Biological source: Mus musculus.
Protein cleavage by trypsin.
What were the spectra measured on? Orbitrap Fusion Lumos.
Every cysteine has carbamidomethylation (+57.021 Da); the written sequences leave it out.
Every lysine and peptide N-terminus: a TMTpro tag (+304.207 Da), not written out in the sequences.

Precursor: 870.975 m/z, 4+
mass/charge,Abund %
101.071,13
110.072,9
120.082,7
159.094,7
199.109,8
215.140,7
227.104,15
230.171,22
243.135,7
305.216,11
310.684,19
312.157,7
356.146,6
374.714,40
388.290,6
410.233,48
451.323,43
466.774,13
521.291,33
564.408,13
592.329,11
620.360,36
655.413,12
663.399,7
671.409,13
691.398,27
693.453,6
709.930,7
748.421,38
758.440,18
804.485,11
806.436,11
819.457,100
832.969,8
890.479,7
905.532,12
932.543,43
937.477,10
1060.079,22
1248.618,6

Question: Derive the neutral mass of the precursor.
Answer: Neutral mass: 3479.871 Da; formula: (m/z − 1.00728) × 4.

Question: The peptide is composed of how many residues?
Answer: The peptide has 23 residues.

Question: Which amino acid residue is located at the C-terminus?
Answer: K, that is, lysine.

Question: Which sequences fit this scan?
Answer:
1. SEVQAIIESTPELDMDKDLSGYK - secure

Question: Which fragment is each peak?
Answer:
101.071	imm(Q)
199.109	internal TP
215.140	internal IE-CO
227.104	internal PE
243.135	internal IE
305.216	intact tag
451.323	y1
521.291	b2
620.360	b3
671.409	y3
709.930	y7²⁺
748.421	b4
758.440	y4
819.457	b5
832.969	y9²⁺
890.479	y10²⁺
932.543	b6
1060.079	y13²⁺